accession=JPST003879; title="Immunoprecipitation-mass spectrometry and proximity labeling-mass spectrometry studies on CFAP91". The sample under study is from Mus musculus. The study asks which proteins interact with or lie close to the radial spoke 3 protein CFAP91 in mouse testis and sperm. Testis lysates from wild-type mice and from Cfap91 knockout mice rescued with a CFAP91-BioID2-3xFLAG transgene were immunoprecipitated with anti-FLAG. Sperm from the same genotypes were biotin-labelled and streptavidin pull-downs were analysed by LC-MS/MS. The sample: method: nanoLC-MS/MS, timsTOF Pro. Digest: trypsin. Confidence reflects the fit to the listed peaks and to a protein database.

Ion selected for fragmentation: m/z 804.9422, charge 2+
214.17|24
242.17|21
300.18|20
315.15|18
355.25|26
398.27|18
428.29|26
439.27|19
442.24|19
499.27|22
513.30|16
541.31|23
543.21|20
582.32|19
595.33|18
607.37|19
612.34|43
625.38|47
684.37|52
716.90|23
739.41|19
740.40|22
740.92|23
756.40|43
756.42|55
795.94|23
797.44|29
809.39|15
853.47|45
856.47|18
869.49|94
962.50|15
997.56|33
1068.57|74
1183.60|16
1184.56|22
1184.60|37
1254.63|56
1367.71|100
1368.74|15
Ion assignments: [(625.38, "y5"), (756.40, "y6 +M"), (869.49, "y7 +I"), (997.56, "y8 +Q"), (1068.57, "y9 +A"), (1183.60, "y10 +D"), (1254.63, "y11 +A"), (1367.71, "y12 +L"), (684.37, "y12++"), (740.92, "y13++ +L"), (541.31, "b5"), (612.34, "b6 +A"), (740.40, "b7 +Q"), (853.47, "b8 +I"), (607.37, "y5-H2O"), (795.94, "p-H2O++")]
Possible identities:
  (cam)-ALLADAQIMLDHLK - fairly high
Molecular formula: C71H121N19O21S
Calculated monoisotopic mass: 1607.8705 Da
Precursor error: -0.4 ppm
Explained intensity: 57%
Protein: Unconventional myosin-XVIIIa (Myo18a, Q9JMH9)
Observed mass: 1607.870 Da